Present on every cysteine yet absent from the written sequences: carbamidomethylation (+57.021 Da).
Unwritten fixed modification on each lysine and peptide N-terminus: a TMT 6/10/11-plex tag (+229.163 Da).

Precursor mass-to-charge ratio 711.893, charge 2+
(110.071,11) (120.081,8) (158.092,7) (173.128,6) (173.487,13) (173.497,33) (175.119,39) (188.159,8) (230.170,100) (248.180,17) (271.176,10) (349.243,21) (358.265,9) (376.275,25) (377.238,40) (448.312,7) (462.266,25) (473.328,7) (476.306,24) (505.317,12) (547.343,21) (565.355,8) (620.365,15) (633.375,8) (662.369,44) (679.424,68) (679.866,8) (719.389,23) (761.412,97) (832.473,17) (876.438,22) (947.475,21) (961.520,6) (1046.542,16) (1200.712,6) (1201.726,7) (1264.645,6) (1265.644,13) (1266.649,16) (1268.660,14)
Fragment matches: 175.119 y1 +R, 462.266 y4 +SSI, 761.412 y7 +GIE, 876.438 y8 +N[Deamidated], 947.475 y9 +A, 1046.542 y10 +V, 377.238 b1 +F, 476.306 b2 +V, 547.343 b3 +A, 662.369 b4 +N[Deamidated], 719.389 b5 +G, 832.473 b6 +I, 961.520 b7 +E, 158.092 y1-NH3, 271.176 y2-NH3, 349.243 a1, 448.312 a2, 120.081 Imm-F, 230.170 cleaved tag
Potential peptides:
1) FVAN[Deamidated]GIESSIR (prob. 0.99)
Modifications: deamidation on N4; Molecular formula: C60[13C]4H104N15[15N]O20; Bonds covered: 8 of 10; Observed mass: 1421.771 Da; Order not shown by the fragments: S8-I10

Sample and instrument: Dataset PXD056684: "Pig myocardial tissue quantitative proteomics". Sample from Sus scrofa domesticus. Sample details: strain: Large White; material: myocardial tissue. Enzymatic digestion was performed using trypsin. Instrument and fragmentation method: Orbitrap Fusion, HCD.